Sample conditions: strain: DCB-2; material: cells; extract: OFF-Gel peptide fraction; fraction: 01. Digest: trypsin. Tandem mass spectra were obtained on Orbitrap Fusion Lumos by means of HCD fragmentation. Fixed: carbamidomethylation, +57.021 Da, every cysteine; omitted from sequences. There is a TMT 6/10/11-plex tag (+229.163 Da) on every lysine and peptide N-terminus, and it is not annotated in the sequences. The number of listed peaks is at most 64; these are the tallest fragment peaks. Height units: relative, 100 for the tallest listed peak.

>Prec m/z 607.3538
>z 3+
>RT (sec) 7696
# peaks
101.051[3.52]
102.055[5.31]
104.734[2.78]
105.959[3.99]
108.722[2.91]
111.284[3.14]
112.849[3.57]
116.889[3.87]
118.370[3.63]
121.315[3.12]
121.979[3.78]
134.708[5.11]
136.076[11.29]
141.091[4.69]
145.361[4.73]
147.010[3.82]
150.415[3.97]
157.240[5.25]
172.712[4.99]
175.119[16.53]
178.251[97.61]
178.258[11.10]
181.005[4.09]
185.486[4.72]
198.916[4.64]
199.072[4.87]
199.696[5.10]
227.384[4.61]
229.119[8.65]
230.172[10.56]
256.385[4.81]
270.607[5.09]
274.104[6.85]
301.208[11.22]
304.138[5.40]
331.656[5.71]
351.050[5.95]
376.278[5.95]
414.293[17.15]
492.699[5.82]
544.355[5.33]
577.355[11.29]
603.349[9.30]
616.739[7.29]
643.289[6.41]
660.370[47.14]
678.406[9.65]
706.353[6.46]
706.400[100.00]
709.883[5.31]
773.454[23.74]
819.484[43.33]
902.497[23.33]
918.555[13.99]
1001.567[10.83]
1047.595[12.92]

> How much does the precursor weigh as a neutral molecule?
1819.040 Da. Working: subtract the proton mass 1.00728 from the m/z, then multiply by 3.

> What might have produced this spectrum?
AIYQ(+0.98)IVEIGSEVLR [0.99]

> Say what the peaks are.
175.119 y1, 603.349 y5, 660.370 y6, 773.454 y7, 902.497 y8, 1001.567 y9, 301.208 b1, 414.293 b2, 577.355 b3, 706.400 b4, 819.484 b5, 918.555 b6, 1047.595 b7, 678.406 a4, 229.119 int(VE), 274.104 int(GSE), 102.055 imm E, 136.076 imm Y, 230.172 intact tag